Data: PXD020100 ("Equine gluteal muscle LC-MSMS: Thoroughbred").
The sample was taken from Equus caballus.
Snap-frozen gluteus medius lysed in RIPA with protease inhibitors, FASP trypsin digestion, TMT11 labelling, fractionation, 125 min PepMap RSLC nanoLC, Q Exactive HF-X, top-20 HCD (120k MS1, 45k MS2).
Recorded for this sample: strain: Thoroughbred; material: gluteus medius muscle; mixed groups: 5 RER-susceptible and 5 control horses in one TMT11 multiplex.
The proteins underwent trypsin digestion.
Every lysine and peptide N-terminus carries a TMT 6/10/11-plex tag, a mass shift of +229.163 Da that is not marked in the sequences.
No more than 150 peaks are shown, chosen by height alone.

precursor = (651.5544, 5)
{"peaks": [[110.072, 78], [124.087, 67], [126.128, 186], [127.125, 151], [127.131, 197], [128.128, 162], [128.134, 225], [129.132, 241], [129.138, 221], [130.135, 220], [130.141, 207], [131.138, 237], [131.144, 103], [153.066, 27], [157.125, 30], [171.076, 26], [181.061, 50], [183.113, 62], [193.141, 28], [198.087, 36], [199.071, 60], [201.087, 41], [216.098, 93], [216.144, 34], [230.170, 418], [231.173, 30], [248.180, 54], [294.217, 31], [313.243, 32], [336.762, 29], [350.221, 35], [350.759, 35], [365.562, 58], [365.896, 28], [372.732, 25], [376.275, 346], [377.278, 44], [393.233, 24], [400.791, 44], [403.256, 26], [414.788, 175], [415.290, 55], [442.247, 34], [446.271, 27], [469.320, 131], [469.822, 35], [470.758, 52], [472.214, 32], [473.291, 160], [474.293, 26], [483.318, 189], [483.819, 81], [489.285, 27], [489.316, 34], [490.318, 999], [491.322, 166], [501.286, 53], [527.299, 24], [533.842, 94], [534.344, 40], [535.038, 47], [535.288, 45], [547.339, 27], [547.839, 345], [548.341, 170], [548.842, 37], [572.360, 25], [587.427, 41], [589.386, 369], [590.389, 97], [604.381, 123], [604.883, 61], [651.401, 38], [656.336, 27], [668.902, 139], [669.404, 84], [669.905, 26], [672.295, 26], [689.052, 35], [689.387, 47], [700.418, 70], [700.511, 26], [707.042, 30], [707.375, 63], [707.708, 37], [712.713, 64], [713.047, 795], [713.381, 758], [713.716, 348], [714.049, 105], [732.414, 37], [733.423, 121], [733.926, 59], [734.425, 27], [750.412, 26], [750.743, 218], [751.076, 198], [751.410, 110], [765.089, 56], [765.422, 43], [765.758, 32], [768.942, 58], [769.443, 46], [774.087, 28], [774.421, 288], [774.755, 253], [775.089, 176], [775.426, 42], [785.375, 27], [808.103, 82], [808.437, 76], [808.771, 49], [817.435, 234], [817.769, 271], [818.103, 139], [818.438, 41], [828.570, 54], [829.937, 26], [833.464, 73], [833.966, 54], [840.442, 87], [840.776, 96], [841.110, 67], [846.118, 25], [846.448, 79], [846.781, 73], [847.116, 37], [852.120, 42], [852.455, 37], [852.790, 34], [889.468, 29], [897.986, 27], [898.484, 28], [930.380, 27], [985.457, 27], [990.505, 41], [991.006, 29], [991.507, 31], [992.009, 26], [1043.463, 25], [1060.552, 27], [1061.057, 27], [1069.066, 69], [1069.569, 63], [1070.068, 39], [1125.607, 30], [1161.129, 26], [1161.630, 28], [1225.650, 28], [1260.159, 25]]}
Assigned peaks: 376.275 [y1]; 490.318 [y2]; 589.386 [y3]; 587.427 [b1]; 294.217 [b1++]; 700.511 [b2]; 350.759 [b2++]; 828.570 [b3]; 414.788 [b3++]; 483.318 [b4++]; 547.839 [b5++]; 365.562 [b5+++]; 604.381 [b6++]; 403.256 [b6+++]; 668.902 [b7++]; 446.271 [b7+++]; 733.423 [b8++]; 489.285 [b8+++]; 768.942 [b9++]; 833.464 [b10++]; 897.986 [b11++]; 1069.066 [b14++]; 713.047 [b14+++]; 1125.607 [b15++]; 750.743 [b15+++]; 1161.129 [b16++]; 774.421 [b16+++]; 1225.650 [b17++]; 817.435 [b17+++]; 846.448 [b18+++]; 473.291 [y2-NH3]; 572.360 [y3-NH3]; 700.418 [y4-NH3]; 1060.552 [b14-NH3++]; 1260.159 [b18-H2O++]; 198.087 [internal SQ-H2O]; 201.087 [internal EA]; 216.098 [internal SQ]; 472.214 [internal ERAD]; 110.072 [immonium H]; 230.170 [intact tag]; 126.128 [reporter]; 127.125 [reporter]; 127.131 [reporter]; 128.128 [reporter]; 128.134 [reporter]; 129.132 [reporter]; 129.138 [reporter]; 130.135 [reporter]; 130.141 [reporter]; 131.138 [reporter]; 131.144 [reporter]; 231.173 [intact tag iso1]; 365.896 [b5+++ iso1]; 377.278 [y1 iso1]; 415.290 [b3++ iso1]; 474.293 [y2-NH3 iso1]; 483.819 [b4++ iso1]; 491.322 [y2 iso1]; 548.341 [b5++ iso1]; 548.842 [b5++ iso2]; 590.389 [y3 iso1]; 604.883 [b6++ iso1]; 669.404 [b7++ iso1]; 669.905 [b7++ iso2]; 713.381 [b14+++ iso1]; 713.716 [b14+++ iso2]; 714.049 [b14+++ iso3]; 733.926 [b8++ iso1]; 734.425 [b8++ iso2]; 751.076 [b15+++ iso1]; 751.410 [b15+++ iso2]; 769.443 [b9++ iso1]; 774.755 [b16+++ iso1]; 775.089 [b16+++ iso2]; 775.426 [b16+++ iso3]; 817.769 [b17+++ iso1]; 818.103 [b17+++ iso2]; 818.438 [b17+++ iso3]; 833.966 [b10++ iso1]; 846.781 [b18+++ iso1]; 847.116 [b18+++ iso2]; 898.484 [b11++ iso1]; 1061.057 [b14-NH3++ iso1]; 1069.569 [b14++ iso1]; 1070.068 [b14++ iso2]; 1161.630 [b16++ iso1]
Best match: KLQHELEEAEERADIAESQVNK
Assignment confidence: 50%
Close rivals: KIQHELEEAEERADIAESQVNK (50%)
These differ only by I and L, which have the same mass.